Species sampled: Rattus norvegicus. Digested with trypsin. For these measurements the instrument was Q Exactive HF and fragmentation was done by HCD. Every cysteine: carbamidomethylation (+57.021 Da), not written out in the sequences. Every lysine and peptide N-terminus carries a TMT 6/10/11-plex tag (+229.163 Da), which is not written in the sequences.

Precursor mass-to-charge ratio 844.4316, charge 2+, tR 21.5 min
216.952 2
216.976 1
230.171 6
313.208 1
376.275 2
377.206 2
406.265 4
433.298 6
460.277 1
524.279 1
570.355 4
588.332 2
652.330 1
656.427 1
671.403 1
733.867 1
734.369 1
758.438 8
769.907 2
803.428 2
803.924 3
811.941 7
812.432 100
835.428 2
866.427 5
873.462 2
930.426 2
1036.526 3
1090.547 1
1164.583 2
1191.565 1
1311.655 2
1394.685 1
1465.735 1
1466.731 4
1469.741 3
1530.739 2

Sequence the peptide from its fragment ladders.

The precursor's neutral mass is 1686.849 Da, given m/z 844.4316 and charge 2+.

y-ion series, C-terminus onward, starting at 19.018 (water plus a proton):
y1 376.275: +357.257 = K(+229.16)
y2 433.298: +57.023 = G
y3 570.355: +137.057 = H
y4 671.403: +101.048 = T
y5 758.438: +87.035 = S
y6 873.462: +115.024 = D
y7 1036.526: +163.064 = Y
y8 1164.583: +128.057 = Q
y9 1311.655: +147.072 = F
From the end of the y ladder to the whole peptide (MH+): 376.20 = M(+15.99) with the terminal +229.16

In the b series, reading runs from the N-terminus and begins at a proton (1.007):
b1 377.206: +376.199 = M(+15.99) with the terminal +229.16
b2 524.279: +147.073 = F
b3 652.330: +128.051 = Q
b5 930.426: +278.096 = a gap that fits D + Y, or F + M (order open)

Matched peptide: M[+15.9949]FQYDSTHGK. Calculated mass: 1686.844 Da.

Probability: 99%
Interpreted peaks: 812.432 = precursor-CH4SO++, 758.438 = y5, 433.298 = y2, 230.171 = intact tag, 866.427 = b5-CH4SO, 570.355 = y3, 1036.526 = y7, 376.275 = y1, 873.462 = y6, 1311.655 = y9, 377.206 = b1, 930.426 = b5, 835.428 = precursor-H2O++, 588.332 = b3-CH4SO, 1164.583 = y8, 1191.565 = b8-CH4SO, 671.403 = y4, 652.330 = b3, 524.279 = b2, 460.277 = b2-CH4SO